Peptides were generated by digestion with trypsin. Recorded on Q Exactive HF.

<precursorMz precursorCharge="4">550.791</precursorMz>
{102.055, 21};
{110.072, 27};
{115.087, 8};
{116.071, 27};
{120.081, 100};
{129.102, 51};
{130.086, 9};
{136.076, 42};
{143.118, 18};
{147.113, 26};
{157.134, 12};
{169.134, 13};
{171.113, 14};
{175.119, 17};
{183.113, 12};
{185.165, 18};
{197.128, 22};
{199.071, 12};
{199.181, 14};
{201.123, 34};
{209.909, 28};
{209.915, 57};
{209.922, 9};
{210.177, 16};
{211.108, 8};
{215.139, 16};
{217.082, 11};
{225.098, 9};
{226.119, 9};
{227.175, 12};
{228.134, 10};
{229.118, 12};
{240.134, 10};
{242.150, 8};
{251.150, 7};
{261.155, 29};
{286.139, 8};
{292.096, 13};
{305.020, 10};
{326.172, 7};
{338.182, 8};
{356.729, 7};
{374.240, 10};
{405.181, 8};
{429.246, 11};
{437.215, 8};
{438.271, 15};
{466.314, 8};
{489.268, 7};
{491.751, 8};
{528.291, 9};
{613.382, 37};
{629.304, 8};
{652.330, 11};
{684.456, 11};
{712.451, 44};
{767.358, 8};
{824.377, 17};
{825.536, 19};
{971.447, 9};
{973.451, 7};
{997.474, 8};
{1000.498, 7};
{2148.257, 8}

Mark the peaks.
147.113 (y1), 261.155 (y2), 374.240 (y3), 489.268 (y4), 652.330 (y5), 767.358 (y6), 824.377 (y7), 971.447 (y8), 466.314 (b4), 613.382 (b5), 712.451 (b6), 356.729 (b6++), 825.536 (b7), 129.102 (y1-H2O), 130.086 (y1-NH3), 175.119 (b3-H2O++), 684.456 (a6), 292.096 (SGM[Oxidation] internal), 405.181 (LSGM[Oxidation] internal), 120.081 (F immonium), 136.076 (Y immonium)

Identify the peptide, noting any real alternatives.
IRPVFVLLSGM[Oxidation]FGDYDINK
How sure: secure

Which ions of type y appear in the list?
y1, y2, y3, y4, y5, y6, y7 and y8.